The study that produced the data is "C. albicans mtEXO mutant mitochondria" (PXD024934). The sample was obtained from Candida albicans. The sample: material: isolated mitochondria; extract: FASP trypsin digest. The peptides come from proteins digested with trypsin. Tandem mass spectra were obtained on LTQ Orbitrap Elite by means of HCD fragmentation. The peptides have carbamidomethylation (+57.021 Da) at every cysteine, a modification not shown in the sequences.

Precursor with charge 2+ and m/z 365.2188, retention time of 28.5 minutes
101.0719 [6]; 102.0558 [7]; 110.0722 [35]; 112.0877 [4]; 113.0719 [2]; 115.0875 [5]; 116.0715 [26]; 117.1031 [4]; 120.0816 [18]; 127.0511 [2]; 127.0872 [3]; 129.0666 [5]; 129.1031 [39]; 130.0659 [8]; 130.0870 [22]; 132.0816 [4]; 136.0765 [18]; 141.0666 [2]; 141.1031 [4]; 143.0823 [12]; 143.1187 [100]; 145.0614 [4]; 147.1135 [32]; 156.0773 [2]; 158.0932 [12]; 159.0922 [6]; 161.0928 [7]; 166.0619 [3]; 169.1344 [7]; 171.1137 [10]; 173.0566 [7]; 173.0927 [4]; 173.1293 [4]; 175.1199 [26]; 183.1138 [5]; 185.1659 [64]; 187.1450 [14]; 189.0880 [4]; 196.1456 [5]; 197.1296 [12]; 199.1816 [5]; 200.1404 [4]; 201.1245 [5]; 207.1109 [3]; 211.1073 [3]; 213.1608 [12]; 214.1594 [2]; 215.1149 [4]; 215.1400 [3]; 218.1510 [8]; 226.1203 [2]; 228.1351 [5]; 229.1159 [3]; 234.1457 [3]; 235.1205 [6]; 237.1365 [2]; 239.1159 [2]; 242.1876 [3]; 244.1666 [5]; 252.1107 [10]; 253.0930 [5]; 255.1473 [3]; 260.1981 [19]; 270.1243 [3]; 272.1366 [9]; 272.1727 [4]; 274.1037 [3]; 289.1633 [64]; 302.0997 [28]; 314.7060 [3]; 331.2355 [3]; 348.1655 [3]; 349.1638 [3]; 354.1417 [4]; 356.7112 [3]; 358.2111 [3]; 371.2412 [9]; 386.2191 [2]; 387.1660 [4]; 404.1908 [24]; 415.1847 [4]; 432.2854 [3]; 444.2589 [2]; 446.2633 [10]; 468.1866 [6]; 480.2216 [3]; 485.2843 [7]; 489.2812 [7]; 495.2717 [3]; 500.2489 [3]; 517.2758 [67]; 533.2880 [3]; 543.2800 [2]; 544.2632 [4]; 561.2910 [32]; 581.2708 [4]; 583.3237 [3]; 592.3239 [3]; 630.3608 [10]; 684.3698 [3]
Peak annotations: y1 at 175.1199, y3 at 289.1633, y4 at 404.1908, y5 at 517.2758, y6 at 630.3608, b2 at 213.1608, y1-NH3 at 158.0932, y2-NH3 at 215.1149, y3-NH3 at 272.1366, y4-NH3 at 387.1660, y5-NH3 at 500.2489, a2 at 185.1659, imm. R-NH3 at 112.0877
First choice: VIIDGGR
Chance of being right: 0.99
Modifications: none
Molecular formula: C31H56N10O10
Calculated monoisotopic mass: 728.4181 Da
Backbone bonds with an ion: 5 of 6
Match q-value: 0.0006
From protein: GTP-Rho binding exocyst subunit (SEC3, A0A1D8PMI1)
Protein's organism: Candida albicans
Observed mass: 728.423 Da